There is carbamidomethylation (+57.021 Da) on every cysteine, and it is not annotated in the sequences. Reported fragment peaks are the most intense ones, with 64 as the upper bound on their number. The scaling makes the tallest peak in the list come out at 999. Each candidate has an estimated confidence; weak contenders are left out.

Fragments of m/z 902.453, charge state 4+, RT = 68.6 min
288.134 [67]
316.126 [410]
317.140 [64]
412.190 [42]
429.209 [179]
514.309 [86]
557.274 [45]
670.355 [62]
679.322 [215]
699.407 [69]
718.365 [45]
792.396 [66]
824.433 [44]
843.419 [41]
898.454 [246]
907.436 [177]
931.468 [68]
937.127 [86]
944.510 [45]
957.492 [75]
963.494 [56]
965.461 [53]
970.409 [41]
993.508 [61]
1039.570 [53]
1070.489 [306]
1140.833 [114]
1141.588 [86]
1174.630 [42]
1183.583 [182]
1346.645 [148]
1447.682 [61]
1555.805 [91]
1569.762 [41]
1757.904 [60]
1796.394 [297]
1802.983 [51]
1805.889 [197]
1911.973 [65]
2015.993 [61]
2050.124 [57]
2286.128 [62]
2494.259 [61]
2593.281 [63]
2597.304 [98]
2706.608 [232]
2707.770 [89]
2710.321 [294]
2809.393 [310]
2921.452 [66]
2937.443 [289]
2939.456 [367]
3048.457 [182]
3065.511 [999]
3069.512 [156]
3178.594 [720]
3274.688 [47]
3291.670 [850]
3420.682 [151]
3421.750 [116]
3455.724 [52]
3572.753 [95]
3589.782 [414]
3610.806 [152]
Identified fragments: {"1555.805": "y12", "1911.973": "y15 +NLE", "2494.259": "y20", "2710.321": "y22 +DT", "2809.393": "y23 +V", "937.127": "y23 3+", "2937.443": "y24 +Q", "3065.511": "y25 +Q", "3178.594": "y26 +L", "3291.670": "y27 +L", "3420.682": "y28 +E", "316.126": "b2 +WE", "429.209": "b3 +L", "670.355": "b5 +LQ", "1346.645": "y22-H2O 2+", "3048.457": "y25-NH3", "3274.688": "y27-NH3", "1183.583": "b10-NH3", "288.134": "a2"}
Ranking:
  WELLQQVDTSTRTHNLEPYFESFINNLRR [fairly confident, 90%]
Monoisotopic mass: 3605.8015 Da; Bond coverage: 10 of 28; Protein: Keratin, type II cytoskeletal 1 (KRT1, P04264); Position in protein: 212-240; Organism: Homo sapiens; Order not shown by the fragments: D8-T9, S10-H14, N15-E17, P18-R29

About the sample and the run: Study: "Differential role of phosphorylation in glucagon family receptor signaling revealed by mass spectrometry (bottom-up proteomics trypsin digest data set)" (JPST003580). Material from Homo sapiens was analysed. The study asks which C-terminal tail residues of glucagon-family class B1 GPCRs (GCGR, GIPR, GLP-1R) become phosphorylated after agonist stimulation. In this bottom-up dataset, HEK293-derived cells transiently expressing FLAG-tagged GCGR or GIPR were stimulated for 10 min with 1 µM native peptide agonist or DMSO vehicle. In a further GCGR experiment, cells were treated with a biotinylated agonist or antagonist and the receptor was enriched on streptavidin. Receptors were immunoprecipitated or enriched and digested with trypsin for phosphopeptide quantification. The protease here was trypsin.